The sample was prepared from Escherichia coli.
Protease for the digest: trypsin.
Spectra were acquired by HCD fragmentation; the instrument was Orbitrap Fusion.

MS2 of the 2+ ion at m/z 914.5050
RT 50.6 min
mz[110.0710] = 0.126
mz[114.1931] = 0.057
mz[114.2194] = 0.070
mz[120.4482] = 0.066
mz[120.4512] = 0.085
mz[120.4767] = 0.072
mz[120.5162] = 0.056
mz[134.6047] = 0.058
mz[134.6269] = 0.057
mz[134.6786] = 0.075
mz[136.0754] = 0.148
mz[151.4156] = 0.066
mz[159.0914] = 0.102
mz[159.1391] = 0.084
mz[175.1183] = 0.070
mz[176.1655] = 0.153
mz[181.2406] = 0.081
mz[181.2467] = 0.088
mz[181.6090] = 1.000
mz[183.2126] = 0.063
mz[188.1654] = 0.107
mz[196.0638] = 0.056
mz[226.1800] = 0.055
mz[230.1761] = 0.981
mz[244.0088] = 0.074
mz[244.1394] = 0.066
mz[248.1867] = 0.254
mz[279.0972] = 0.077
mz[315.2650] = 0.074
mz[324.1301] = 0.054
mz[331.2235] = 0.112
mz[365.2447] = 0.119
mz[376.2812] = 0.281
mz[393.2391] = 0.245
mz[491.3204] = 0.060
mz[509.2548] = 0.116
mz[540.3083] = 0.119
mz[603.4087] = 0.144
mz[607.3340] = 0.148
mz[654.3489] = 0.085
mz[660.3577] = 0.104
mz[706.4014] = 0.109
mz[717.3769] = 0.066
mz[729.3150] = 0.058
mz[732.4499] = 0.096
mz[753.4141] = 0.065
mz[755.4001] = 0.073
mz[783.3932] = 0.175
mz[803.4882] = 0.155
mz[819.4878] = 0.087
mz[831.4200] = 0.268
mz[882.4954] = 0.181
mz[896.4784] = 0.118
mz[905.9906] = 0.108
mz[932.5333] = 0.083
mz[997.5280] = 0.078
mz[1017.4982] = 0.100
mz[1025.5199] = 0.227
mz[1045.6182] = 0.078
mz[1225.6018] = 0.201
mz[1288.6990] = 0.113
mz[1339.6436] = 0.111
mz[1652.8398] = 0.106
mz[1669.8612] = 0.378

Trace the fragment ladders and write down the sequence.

Converting the precursor at m/z 914.5050 (2+) to neutral mass gives 1826.995 Da.

The y-ion series, read from the C-terminus, with a start of 19.018 (water plus a proton):
y1 376.2812: +357.2634 = K(+229.16)
y3 603.4087: +227.1275 = tentatively A + R, or L/I + N, or Q + V, order unknown
y4 732.4499: +129.0412 = E
y5 803.4882: +71.0383 = A
y6 932.5333: +129.0451 = E
y7 1045.6182: +113.0849 = L/I
y9 1288.6990: +243.0808 = tentatively D + Q, or E + N, or G + W, order unknown
Delta mass, final y ion to intact peptide (MH+): 539.30 = tentatively F + Y, after taking off the terminal +229.16, order unknown

The b ladder begins at 1.007 (a proton) and is read from the N-terminus:
b1 393.2391: +392.2318 = Y with the terminal +229.16
b2 540.3083: +147.0692 = F
b3 654.3489: +114.0406 = N
b4 783.3932: +129.0443 = E
b5 896.4784: +113.0852 = L/I
b6 1025.5199: +129.0415 = E
b8 1225.6018: +200.0819 = tentatively A + E, order unknown
b9 1339.6436: +114.0418 = N
End of the b ladder to MH+ - H2O: 470.35 = tentatively K(+229.16) + L/I, order unknown

The complement of y 376.2812 lies 113.09 from b 1339.6436: L/I

Peptide: (tmt)-YFNELEAENIK(tmt) | calculated mass: 1826.982 Da. These steps cannot tell L from I.

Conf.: confident, 99%
What each peak is:
* 376.2812 = y1
* 603.4087 = y3
* 732.4499 = y4
* 803.4882 = y5
* 932.5333 = y6
* 1045.6182 = y7
* 1288.6990 = y9
* 393.2391 = b1
* 540.3083 = b2
* 654.3489 = b3
* 783.3932 = b4
* 896.4784 = b5
* 1025.5199 = b6
* 1225.6018 = b8
* 1339.6436 = b9
* 365.2447 = a1
* 755.4001 = a4
* 997.5280 = a6
* 905.9906 = prec-NH3^2
* 136.0754 = imm. Y